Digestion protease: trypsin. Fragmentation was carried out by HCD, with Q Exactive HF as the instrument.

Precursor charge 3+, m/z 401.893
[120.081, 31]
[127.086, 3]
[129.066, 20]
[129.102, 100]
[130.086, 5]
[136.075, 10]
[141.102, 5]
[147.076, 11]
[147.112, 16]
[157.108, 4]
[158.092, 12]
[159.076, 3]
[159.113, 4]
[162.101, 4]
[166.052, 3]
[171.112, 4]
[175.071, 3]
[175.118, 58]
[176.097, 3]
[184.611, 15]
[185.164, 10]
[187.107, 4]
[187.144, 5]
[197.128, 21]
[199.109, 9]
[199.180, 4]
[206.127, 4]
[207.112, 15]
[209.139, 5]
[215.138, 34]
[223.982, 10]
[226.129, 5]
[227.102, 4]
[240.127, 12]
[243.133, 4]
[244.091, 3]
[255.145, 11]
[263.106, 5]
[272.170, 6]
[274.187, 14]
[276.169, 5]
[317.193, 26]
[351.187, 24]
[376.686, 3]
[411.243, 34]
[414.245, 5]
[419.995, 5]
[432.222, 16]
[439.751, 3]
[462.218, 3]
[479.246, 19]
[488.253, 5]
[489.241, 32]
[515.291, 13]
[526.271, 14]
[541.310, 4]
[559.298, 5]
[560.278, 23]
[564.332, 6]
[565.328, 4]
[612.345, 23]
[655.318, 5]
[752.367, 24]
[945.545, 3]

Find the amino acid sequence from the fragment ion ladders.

Precursor m/z 401.893 at 3+ works out to 1202.657 Da neutral mass.

y series, C-terminal end first, starting from the mass of water plus a proton (19.018):
y1 175.118: +156.100 = R
y2 272.170: +97.052 = P
y4 414.245: +142.075 = perhaps A + A
y5 515.291: +101.046 = T
y6 612.345: +97.054 = P
From the final y ion to the full peptide (MH+): 591.32 = a gap, left open

b ions read from the N-terminal end; the starting point is a proton (1.007):
b? 351.187: +350.180 = a gap, left open
b? 479.246: +128.059 = Q

The complement of y 612.345 lies 113.08 from b 479.246: L/I

From these steps alone: [350.180 Da]QLPT[142.075 Da]PR. Read L as L or I.

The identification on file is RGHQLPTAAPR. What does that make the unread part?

- RGH: calculated 350.181, observed 350.180
- AA: calculated 142.074, observed 142.075
The peptide's calculated mass is 1202.663 Da.

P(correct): 99%
Peak identities: 175.118 = y1 | 351.187 = b3 | 612.345 = y6 | 479.246 = b4 | 515.291 = y5 | 240.127 = b4++ | 158.092 = y1-NH3 | 255.145 = y2-NH3 | 272.170 = y2 | 414.245 = y4 | 157.108 = y1-H2O | 462.218 = b4-NH3 | 176.097 = b3++